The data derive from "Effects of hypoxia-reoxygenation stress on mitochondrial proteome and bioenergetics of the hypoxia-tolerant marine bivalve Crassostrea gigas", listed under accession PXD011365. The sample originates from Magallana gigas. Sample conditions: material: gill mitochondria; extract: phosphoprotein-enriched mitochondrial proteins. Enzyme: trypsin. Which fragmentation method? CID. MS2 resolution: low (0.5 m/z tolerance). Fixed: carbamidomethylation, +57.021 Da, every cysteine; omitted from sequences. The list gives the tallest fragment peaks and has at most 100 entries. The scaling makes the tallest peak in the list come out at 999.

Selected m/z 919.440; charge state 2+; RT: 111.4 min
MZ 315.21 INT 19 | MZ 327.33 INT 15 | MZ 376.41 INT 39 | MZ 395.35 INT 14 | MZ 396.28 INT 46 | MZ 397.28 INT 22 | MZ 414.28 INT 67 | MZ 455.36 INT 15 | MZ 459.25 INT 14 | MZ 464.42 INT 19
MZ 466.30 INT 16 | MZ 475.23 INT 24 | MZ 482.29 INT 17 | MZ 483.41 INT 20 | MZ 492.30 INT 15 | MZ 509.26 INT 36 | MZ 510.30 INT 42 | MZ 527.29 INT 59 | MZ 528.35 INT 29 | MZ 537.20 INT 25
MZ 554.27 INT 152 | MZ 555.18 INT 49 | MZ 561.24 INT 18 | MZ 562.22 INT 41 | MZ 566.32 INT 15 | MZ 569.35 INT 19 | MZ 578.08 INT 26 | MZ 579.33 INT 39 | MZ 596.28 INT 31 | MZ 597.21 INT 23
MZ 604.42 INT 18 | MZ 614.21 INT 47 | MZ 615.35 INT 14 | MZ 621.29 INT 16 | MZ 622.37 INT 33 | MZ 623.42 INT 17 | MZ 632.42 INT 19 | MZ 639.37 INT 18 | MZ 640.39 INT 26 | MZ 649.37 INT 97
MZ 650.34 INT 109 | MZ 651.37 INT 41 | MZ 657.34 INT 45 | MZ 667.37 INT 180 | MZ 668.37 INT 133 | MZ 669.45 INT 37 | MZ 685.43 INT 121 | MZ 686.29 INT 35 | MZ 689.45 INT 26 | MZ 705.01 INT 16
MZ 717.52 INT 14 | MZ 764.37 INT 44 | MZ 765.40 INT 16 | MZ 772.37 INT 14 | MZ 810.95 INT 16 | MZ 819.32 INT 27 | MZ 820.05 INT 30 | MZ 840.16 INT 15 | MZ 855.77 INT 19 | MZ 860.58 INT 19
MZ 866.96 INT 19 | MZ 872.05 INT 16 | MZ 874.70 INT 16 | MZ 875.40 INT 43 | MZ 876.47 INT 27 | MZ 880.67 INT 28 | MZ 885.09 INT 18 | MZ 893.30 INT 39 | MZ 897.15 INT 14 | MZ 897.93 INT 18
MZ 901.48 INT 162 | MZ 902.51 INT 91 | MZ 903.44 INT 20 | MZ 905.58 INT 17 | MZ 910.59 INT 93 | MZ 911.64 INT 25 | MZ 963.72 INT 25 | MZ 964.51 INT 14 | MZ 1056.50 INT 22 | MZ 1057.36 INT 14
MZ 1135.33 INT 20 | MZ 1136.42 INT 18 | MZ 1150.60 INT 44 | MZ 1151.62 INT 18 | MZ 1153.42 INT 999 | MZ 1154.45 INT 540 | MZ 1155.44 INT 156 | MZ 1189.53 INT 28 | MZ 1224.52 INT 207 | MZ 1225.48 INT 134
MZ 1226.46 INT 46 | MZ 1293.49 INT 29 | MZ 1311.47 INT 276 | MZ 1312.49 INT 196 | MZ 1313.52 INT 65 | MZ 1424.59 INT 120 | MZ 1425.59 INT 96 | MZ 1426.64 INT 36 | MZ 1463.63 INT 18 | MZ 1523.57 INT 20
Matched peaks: y5 = 562.22 | y6 +S = 649.37 | y8 +ED = 893.30 | y10 +PY = 1153.42 | y11 +A = 1224.52 | y12 +S = 1311.47 | y13 +L = 1424.59 | y15(2+) +NV = 819.32 | b4 = 414.28 | b5 +L = 527.29 | b6 +S = 614.21 | b7 +A = 685.43 | b11 = 1189.53 | y8-H2O = 875.40 | y10-H2O = 1135.33 | y12-H2O = 1293.49 | b4-H2O = 396.28 | b5-H2O = 509.26 | b5-NH3 = 510.30 | b6-H2O = 596.28 | b7-H2O = 667.37 | a7 = 657.34 | precursor-H2O(2+) = 910.59 | b6 iso1 = 615.35 | b7 iso1 = 686.29 | y10 iso1 = 1154.45 | y11 iso1 = 1225.48 | y12 iso1 = 1312.49 | y13 iso1 = 1425.59
Best candidate: SLNVLSAPYEDSWGSGR (99%)
PTMs: none
Monoisotopic mass: 1836.8642 Da
Matched intensity: 62%
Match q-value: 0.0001
Stretches of unproven order: S1-L2, N3-V4, P8-Y9, E10-D11, W13-R17